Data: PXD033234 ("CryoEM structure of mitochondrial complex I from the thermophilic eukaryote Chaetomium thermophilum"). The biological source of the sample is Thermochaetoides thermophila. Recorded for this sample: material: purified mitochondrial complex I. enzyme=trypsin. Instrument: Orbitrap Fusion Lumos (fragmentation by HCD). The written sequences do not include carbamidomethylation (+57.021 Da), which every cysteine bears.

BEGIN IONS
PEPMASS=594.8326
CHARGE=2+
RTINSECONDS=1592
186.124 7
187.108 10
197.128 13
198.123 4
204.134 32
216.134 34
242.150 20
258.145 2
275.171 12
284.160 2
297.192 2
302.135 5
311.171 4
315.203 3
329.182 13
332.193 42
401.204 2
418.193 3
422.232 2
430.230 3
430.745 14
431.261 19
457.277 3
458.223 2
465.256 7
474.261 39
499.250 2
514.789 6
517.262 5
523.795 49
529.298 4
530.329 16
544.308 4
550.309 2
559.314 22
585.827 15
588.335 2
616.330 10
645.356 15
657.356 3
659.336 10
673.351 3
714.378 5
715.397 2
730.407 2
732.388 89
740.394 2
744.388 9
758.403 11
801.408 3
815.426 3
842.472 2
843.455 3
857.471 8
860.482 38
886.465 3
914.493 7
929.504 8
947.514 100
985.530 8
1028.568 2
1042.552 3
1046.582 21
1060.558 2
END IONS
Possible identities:
* AAVSKSDVVGAGK, 99%
Modifications: none
Calculated mass: 1187.6510 Da
Error: -0.3 ppm
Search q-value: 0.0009
Source protein: ATP synthase subunit 5, mitochondrial (CTHT_0005850, G0RY90)
Residues: 169-181
Organism: Chaetomium thermophilum
Neutral mass: 1187.651 Da
Specificity: one end was not made by the enzyme
Stretches of unproven order: none
Peak assignments: y2-18 = 186.124 | y2-17 = 187.108 | internal SK-18 = 198.123 | y2 = 204.134 | internal SK = 216.134 | b3 = 242.150 | y3-17 = 258.145 | y3 = 275.171 | internal VSK-18 = 297.192 | internal SDV = 302.135 | b4-18 = 311.171 | internal VSK = 315.203 | b4 = 329.182 | y4 = 332.193 | internal SDVV = 401.204 | internal SKSD = 418.193 | y9-17^2+ = 422.232 | internal KSDV = 430.230 | y9^2+ = 430.745 | y5 = 431.261 | b5 = 457.277 | y10-18^2+ = 465.256 | y10^2+ = 474.261 | y11-18^2+ = 514.789 | y11^2+ = 523.795 | y6 = 530.329 | b6 = 544.308 | y12-18^2+ = 550.309 | y12^2+ = 559.314 | prec-18^2+ = 585.827 | y7 = 645.356 | b7 = 659.336 | y8-18 = 714.378 | a8 = 730.407 | y8 = 732.388 | b8-18 = 740.394 | b8 = 758.403 | y9-18 = 842.472 | y9-17 = 843.455 | b9 = 857.471 | y9 = 860.482 | b10 = 914.493 | y10-18 = 929.504 | y10 = 947.514 | b11 = 985.530 | y11-18 = 1028.568 | b12 = 1042.552 | y11 = 1046.582